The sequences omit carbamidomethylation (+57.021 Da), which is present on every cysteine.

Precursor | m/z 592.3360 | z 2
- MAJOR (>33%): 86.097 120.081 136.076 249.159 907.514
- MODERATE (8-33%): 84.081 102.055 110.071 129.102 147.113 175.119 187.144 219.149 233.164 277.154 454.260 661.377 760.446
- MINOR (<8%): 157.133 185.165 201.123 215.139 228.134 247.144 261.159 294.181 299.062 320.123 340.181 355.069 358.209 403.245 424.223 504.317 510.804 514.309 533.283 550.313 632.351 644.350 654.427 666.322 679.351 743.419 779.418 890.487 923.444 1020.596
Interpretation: YLFVFRPNK (99%)
Molecular formula: C59H86N14O12 | Mass error: +2.1 ppm | Matched intensity: 82% | Cleavages seen: 8 of 8 | Measured neutral mass: 1182.657 Da
Peaks accounted for: 147.113 y1, 261.159 y2, 358.209 y3, 514.309 y4, 661.377 y5, 760.446 y6, 907.514 y7, 454.260 y7++, 1020.596 y8, 510.804 y8++, 277.154 b2, 424.223 b3, 129.102 y1-H2O, 644.350 y5-NH3, 743.419 y6-NH3, 890.487 y7-NH3, 249.159 a2, 219.149 int. FV-CO, 247.144 int. FV, 403.245 int. VFR, 550.313 int. FVFR, 84.081 imm(K-NH3), 86.097 imm(L/I), 120.081 imm(F), 136.076 imm(Y)

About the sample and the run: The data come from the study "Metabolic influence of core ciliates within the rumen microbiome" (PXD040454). In terms of species, the sample is from Capra hircus. Sample conditions: material: rumen fluid. The proteins underwent trypsin digestion. Spectra from Q Exactive HF.